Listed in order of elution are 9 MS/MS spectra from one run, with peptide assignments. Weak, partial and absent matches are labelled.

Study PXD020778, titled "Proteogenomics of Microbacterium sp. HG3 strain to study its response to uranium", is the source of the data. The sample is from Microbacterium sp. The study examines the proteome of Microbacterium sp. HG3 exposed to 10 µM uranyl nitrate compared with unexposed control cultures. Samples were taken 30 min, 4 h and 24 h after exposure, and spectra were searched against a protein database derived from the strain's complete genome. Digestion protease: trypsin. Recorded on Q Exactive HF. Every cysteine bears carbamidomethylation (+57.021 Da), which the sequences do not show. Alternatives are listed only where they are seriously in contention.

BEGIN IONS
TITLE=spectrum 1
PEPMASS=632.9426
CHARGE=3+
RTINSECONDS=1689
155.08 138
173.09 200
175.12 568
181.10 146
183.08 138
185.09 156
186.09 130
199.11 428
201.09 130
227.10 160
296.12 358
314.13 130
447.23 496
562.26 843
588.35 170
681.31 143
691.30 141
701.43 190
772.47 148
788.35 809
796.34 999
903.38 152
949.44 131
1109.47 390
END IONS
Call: GVSHGGWDPTDPEN(deam)GNTR [strong, 90%]
Precursor mass error: +1.3 ppm; Bond coverage: 8 of 17; Neutral mass: 1895.806 Da
Annotation: 175.12: y1+; 447.23: y4+; 562.26: y5+; 691.30: y6+; 788.35: y7+; 903.38: y8+; 681.31: b7+; 796.34: b8+; 1109.47: b11+; 181.10: internal PT-H2O; 199.11: internal PT; 227.10: internal PE; 296.12: internal DPT-H2O; 314.13: internal DPT

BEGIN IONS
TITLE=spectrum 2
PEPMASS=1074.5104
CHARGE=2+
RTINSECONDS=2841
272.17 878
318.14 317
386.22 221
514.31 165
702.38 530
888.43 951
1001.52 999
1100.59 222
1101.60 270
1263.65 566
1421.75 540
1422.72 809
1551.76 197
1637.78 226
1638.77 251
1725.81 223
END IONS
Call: STFSSSEGTYVLGEGMKNPR via the M+1 peak [very strong, 99%]
Bond coverage: 10 of 19; Neutral mass: 2147.006 Da (M+1 peak)
Annotation: 272.17: y2+; 386.22: y3+; 514.31: y4+; 702.38: y6+; 888.43: y8+; 1001.52: y9+; 1100.59: y10+; 1263.65: y11+; 1421.75: y13+; 1637.78: y15+; 318.14: b3-H2O+

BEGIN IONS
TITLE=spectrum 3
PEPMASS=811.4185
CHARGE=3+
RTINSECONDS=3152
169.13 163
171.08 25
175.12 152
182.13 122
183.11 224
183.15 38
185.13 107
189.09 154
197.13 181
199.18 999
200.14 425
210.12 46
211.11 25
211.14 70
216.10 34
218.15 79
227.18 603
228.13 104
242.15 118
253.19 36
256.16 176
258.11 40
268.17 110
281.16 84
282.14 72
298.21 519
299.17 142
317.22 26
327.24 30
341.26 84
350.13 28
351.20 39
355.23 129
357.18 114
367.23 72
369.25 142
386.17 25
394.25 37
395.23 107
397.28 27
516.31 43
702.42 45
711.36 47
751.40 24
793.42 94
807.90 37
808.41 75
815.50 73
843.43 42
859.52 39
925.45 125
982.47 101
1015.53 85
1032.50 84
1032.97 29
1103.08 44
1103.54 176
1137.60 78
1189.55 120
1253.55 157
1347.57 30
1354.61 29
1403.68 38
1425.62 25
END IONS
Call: IIAAVDYAGHPADYDRLTATAAR via the M+1 peak [strong, 90%]
Bond coverage: 9 of 22; Neutral mass: 2431.234 Da (M+1 peak)
Annotation: 175.12: y1+; 859.52: y8+; 1137.60: y10+; 807.90: y15++; 843.43: y16++; 982.47: y18++; 227.18: b2+; 298.21: b3+; 369.25: b4+; 1403.68: y13-NH3+; 199.18: a2+; 341.26: a4+; 242.15: internal AAV; 256.16: internal IAA; 350.13: internal DYA; 355.23: internal IAAV; 357.18: internal AAVD; 808.41: y15++ M+1

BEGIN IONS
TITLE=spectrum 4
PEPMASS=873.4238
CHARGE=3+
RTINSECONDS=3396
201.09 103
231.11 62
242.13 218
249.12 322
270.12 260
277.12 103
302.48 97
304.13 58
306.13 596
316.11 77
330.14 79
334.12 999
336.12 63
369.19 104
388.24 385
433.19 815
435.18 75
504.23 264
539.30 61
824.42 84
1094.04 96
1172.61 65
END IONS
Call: M(ox)WVAVNDGSGGGPVGIAEAQTTDGRR via the M+1 peak [weak, 55%]
Neutral mass: 2617.250 Da (M+1 peak)
Annotation: 388.24: y3+; 334.12: b2+; 433.19: b3+; 504.23: b4+; 270.12: b2-CH4SO+; 316.11: b2-H2O+; 369.19: b3-CH4SO+; 539.30: b5-CH4SO+; 306.13: a2+; 201.09: internal AE

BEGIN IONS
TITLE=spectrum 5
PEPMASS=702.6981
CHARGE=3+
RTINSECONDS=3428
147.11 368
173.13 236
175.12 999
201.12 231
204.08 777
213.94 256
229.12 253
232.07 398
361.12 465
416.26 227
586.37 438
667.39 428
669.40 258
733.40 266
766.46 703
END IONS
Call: QRPTAIVYDNDVM(ox)AVAGLR via the M+1 peak [moderate, 80%]; QRPTAIVYDN(deam)DVM(ox)AVAGLR [very weak, 10%]
Neutral mass: 2105.072 Da (M+1 peak)
Annotation under the best match: 175.12: y1+; 416.26: y4+; 586.37: y6+; 733.40: y7+; 667.39: b6+; 766.46: b7+; 669.40: y7-CH4SO+

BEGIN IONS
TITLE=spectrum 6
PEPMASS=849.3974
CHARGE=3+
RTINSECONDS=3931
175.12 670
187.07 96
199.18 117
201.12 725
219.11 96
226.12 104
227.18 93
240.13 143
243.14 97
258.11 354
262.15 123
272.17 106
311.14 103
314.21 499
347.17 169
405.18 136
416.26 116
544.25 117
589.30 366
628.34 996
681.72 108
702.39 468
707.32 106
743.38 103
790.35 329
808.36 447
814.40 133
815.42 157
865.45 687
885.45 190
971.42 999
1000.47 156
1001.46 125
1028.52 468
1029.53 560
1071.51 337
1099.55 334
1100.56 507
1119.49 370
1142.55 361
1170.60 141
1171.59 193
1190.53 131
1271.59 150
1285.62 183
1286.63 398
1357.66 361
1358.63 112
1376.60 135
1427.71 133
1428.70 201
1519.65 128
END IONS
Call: RSNGEYTYFAADAAYYLNKGDR via the M+1 peak [very strong, 99%]
Bond coverage: 14 of 21; Neutral mass: 2545.170 Da (M+1 peak)
Annotation: 175.12: y1+; 347.17: y3+; 589.30: y5+; 702.39: y6+; 865.45: y7+; 1028.52: y8+; 1099.55: y9+; 1170.60: y10+; 1285.62: y11+; 1427.71: y13+; 1001.46: y17++; 544.25: b5+; 707.32: b6+; 808.36: b7+; 971.42: b8+; 790.35: b7-H2O+; 258.11: internal AAD; 405.18: internal FAAD; 1100.56: y9+ M+1; 1286.63: y11+ M+1; 1428.70: y13+ M+1

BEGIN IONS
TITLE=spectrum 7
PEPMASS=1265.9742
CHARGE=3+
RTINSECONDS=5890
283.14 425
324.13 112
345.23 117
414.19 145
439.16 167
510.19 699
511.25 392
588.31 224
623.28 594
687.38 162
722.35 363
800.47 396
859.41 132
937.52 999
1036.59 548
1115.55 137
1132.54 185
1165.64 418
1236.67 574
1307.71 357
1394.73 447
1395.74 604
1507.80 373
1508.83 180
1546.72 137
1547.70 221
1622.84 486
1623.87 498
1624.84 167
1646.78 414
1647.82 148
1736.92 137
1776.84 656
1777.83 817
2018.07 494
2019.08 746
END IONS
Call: DAHDAIVHSSVEGLDVMPANIDLSAAEVHLVNEVAR via the M+2 peak [very strong, 98%]
Bond coverage: 20 of 35; Neutral mass: 3794.901 Da (M+2 peak)
Annotation: 345.23: y3+; 588.31: y5+; 687.38: y6+; 800.47: y7+; 937.52: y8+; 1036.59: y9+; 1165.64: y10+; 1236.67: y11+; 1307.71: y12+; 1394.73: y13+; 1622.84: y15+; 2018.07: y19+; 324.13: b3+; 439.16: b4+; 510.19: b5+; 623.28: b6+; 722.35: b7+; 859.41: b8+; 1132.54: b11+; 1546.72: b15+; 1776.84: b17+; 283.14: internal PAN; 511.25: internal PANID; 1395.74: y13+ M+1; 2019.08: y19+ M+1

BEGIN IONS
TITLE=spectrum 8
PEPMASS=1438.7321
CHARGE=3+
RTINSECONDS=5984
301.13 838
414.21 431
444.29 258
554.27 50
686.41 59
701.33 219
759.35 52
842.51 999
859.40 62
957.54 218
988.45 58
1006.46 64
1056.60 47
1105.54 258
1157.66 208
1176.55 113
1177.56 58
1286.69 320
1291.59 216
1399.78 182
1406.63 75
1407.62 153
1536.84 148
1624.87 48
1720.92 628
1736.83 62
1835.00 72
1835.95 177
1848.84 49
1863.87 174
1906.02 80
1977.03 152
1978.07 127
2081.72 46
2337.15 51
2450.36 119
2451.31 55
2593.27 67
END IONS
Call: YHLGTEGTFVADDKSELPVYLAANPSHLETVDGVLEGIVR via the M+2 peak [weak, 55%]; YHLGTEGTFVADDKSELPVYLAAN(deam)PSHLETVDGVLEGIVR via the M+1 peak [very weak, 20%]; YHLGTEGTFVADDQSELPVYLAANPSHLETVDGVLEGIVR via the M+2 peak [very weak, 20%]
Neutral mass: 4313.174 Da (M+2 peak)
Annotation under the best match: 444.29: y4+; 686.41: y6+; 842.51: y8+; 957.54: y9+; 1056.60: y10+; 1157.66: y11+; 1286.69: y12+; 1399.78: y13+; 1536.84: y14+; 1720.92: y16+; 1835.00: y17+; 1906.02: y18+; 1977.03: y19+; 301.13: b2+; 414.21: b3+; 701.33: b6+; 859.40: b8+; 1006.46: b9+; 1105.54: b10+; 1176.55: b11+; 1291.59: b12+; 1406.63: b13+; 1863.87: b17+; 554.27: b5-H2O+; 988.45: b9-H2O+; 759.35: b14-NH3++

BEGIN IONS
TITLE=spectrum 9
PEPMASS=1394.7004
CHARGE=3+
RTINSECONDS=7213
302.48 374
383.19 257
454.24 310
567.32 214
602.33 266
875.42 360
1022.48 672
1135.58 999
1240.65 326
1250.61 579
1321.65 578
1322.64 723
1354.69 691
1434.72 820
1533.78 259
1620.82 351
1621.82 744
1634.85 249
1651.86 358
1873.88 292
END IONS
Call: EAVTALGGDANKINPLSPAEM(ox)VIDHSVIADLFGSENALER via the M+2 peak [strong, 85%]
Bond coverage: 12 of 39; Neutral mass: 4181.079 Da (M+2 peak)
Annotation: 602.33: y5+; 875.42: y8+; 1022.48: y9+; 1135.58: y10+; 1250.61: y11+; 1321.65: y12+; 1434.72: y13+; 1533.78: y14+; 1620.82: y15+; 1240.65: b13+; 1354.69: b14+; 1651.86: b17+; 383.19: b4-H2O+; 454.24: b5-H2O+; 567.32: b6-H2O+; 1634.85: b17-NH3+; 1873.88: b37-NH3++; 1322.64: y12+ M+1; 1621.82: y15+ M+1